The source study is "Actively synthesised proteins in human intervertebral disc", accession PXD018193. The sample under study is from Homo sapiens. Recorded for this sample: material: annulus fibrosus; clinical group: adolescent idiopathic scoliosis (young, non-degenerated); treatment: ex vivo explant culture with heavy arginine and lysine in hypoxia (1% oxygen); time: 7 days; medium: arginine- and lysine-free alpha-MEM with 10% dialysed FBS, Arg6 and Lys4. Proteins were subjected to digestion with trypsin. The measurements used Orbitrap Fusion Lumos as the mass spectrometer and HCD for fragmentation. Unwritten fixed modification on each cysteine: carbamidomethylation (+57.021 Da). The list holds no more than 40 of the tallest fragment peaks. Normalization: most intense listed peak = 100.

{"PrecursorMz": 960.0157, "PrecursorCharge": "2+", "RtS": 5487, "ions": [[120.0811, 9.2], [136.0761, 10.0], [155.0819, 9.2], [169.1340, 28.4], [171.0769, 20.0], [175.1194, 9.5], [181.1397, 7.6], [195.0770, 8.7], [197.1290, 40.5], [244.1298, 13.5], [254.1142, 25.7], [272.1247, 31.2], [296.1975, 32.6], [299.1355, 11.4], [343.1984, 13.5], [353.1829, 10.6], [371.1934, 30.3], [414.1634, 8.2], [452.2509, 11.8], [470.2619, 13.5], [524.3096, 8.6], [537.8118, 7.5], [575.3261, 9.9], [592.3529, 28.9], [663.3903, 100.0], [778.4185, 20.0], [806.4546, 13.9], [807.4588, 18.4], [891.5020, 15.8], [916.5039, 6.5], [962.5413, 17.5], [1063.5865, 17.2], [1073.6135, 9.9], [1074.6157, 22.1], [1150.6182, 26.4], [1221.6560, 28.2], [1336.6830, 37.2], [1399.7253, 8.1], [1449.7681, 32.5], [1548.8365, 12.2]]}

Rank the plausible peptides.
SSPVVIDASTAIDAPSNLR[Label:13C(6)], 99%

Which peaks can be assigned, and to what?
181.1397: y1
592.3529: y5
663.3903: y6
778.4185: y7
891.5020: y8
962.5413: y9
1063.5865: y10
1150.6182: y11
1221.6560: y12
1336.6830: y13
1449.7681: y14
1548.8365: y15
916.5039: y18 2+
272.1247: b3
371.1934: b4
470.2619: b5
575.3261: y5-NH3
254.1142: b3-H2O
353.1829: b4-H2O
452.2509: b5-H2O
244.1298: a3
343.1984: a4
169.1340: internal-PV-CO
197.1290: internal-PV
296.1975: internal-PVV
299.1355: internal-PSN
524.3096: internal-PVVID